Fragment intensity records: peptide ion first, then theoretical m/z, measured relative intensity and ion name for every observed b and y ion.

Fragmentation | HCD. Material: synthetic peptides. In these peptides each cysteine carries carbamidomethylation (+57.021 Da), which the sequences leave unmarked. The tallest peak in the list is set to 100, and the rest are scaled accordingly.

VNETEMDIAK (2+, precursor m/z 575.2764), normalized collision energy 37
147.113	95	y1+
214.119	100	b2+
218.150	77	y2+
331.234	84	y3+
343.161	16	b3+
446.261	55	y4+
577.301	81	y5+
706.344	61	y6+
807.392	80	y7+
936.434	41	y8+
1050.477	35	y9+

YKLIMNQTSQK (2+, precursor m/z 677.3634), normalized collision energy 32
147.113	10	y1+
275.171	4	y2+
292.166	62	b2+
362.203	15	y3+
405.250	42	b3+
463.251	17	y4+
518.334	10	b4+
531.784	1	y9++
591.310	7	y5+
595.832	23	y10++
649.374	4	b5+
705.353	29	y6+
763.417	1	b6+
836.393	70	y7+
891.476	2	b7+
949.477	65	y8+
992.523	1	b8+
1062.561	100	y9+
1079.555	1	b9+

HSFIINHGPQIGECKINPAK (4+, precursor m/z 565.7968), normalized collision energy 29
147.113	11	y1+
218.150	2	y2+
225.098	11	b2+
315.203	9	y3+
372.167	4	b3+
415.731	10	y7++
425.222	9	b7++
429.246	5	y4+
452.243	2	y12+++
453.733	9	b8++
471.250	1	y13+++
485.251	7	b4+
502.259	2	b9++
508.763	3	y9++
516.937	5	y14+++
542.330	8	y5+
554.951	2	y15+++
565.305	9	y10++
566.288	100	b10++
592.646	2	y16+++
598.335	4	b5+
611.314	2	b16+++
622.830	3	b11++
629.335	1	y11++
630.340	3	y17+++
649.328	7	b17+++
651.341	5	b12++
677.861	10	y12++
679.363	7	y18+++
705.358	5	b19+++
706.372	23	y13++
708.374	7	y19+++
712.378	12	b6+
715.862	7	b13++
774.901	5	y14++
795.878	4	b14++
830.455	4	y7+
831.923	3	y15++
849.437	2	b7+
888.465	3	y16++
906.458	2	b8+
959.498	1	y8+
1016.519	6	y9+
1129.603	2	y10+

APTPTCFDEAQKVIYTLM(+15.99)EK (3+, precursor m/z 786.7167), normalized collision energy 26
147.113	7	y1+
169.097	23	b2+
270.145	35	b3+
276.155	5	y2+
423.191	7	y3+
468.245	2	b5+
536.275	1	y4+
570.820	6	y9++
637.323	12	y5+
670.368	6	y11++
673.806	3	b12++
723.340	20	b13++
734.889	10	y12++
779.882	7	b14++
800.386	27	y6+
861.414	6	b15++
890.371	9	b8+
913.470	31	y7+
945.952	9	y15++
968.480	3	b17++
996.476	11	y16++
1012.538	23	y8+
1019.414	6	b9+
1041.997	3	b18++
1045.003	100	y17++
1090.451	6	b10+
1095.526	32	y18++
1140.633	3	y9+
1218.510	10	b11+

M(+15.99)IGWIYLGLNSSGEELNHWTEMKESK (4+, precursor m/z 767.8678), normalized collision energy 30
147.113	16	y1+
234.145	30	y2+
261.127	38	b2+
318.148	21	b3+
363.187	28	y3+
491.282	5	y4+
504.228	41	b4+
588.279	3	y9++
617.312	70	b5+
622.323	20	y5+
645.301	4	y10++
701.843	5	y11++
751.365	15	y6+
766.364	22	y12++
780.375	83	b6+
852.413	34	y7+
859.396	64	y14++
893.459	23	b7+
902.912	83	y15++
946.428	90	y16++
950.480	54	b8+
1003.450	100	y17++
1038.492	29	y8+
1059.992	6	y18++
1063.564	12	b9+
1088.502	56	y19++
1175.551	13	y9+
1289.594	13	y10+

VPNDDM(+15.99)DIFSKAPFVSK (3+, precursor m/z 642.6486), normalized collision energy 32
147.113	30	y1+
197.128	18	b2+
234.145	70	y2+
289.171	5	y5++
333.213	20	y3+
388.737	12	y7++
432.253	20	y8++
480.282	10	y4+
505.787	33	y9++
541.225	5	b5+
562.329	38	y10++
577.334	100	y5+
648.372	78	y6+
693.360	18	y12++
723.832	3	b13++
750.874	20	y13++
776.466	23	y7+
797.366	8	b14++
803.288	43	b7+
808.387	47	y14++
863.499	70	y8+
865.409	83	y15++
913.935	60	y16++
916.372	12	b8+
1010.567	68	y9+
1063.440	5	b9+
1123.651	5	y10+
1238.678	3	y11+

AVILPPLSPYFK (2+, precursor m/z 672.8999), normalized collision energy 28
171.113	13	b2+
284.197	55	b3+
397.281	7	b4+
426.237	2	y7++
474.763	43	y8++
531.305	2	y9++
554.297	4	y4+
641.329	2	y5+
851.466	10	y7+
948.519	100	y8+
1061.603	9	y9+
1174.687	3	y10+

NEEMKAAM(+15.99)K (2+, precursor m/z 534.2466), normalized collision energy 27
147.113	60	y1+
244.093	100	b2+
294.148	17	y2+
365.185	15	y3+
373.135	54	b3+
412.704	33	y7++
436.222	45	y4+
477.225	53	y8++
504.176	12	b4+
564.317	39	y5+
695.358	72	y6+
703.308	12	b6+
774.345	10	b7+
824.400	88	y7+
953.443	8	y8+

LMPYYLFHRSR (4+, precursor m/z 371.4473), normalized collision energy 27
175.119	26	y1+
245.132	8	b2+
278.159	7	y4++
351.693	28	y5++
407.879	2	b9+++
408.235	31	y6++
413.552	41	y9+++
489.767	88	y7++
571.299	100	y8++
619.825	14	y9++
685.345	5	y10++
702.379	2	y5+

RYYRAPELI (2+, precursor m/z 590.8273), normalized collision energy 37
132.102	27	y1+
245.186	27	y2+
320.172	60	b2+
355.690	12	b5++
404.217	8	b6++
468.738	100	b7++
471.281	14	y4+
483.235	20	b3+
525.280	15	b8++
542.318	5	y5+
639.336	6	b4+
698.420	9	y6+
861.483	27	y7+
1024.546	43	y8+

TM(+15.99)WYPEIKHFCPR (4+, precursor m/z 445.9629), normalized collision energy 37
175.119	14	y1+
249.090	34	b2+
272.172	33	y2+
290.139	2	y4++
358.668	59	y5++
395.206	8	y9+++
422.716	15	y6++
432.202	32	y3+
435.170	14	b3+
479.258	9	y7++
543.779	8	y8++
579.271	84	y4+
592.306	22	y9++
673.837	3	y10++
716.330	100	y5+
844.425	29	y6+
957.509	12	y7+
1086.551	6	y8+
1183.604	2	y9+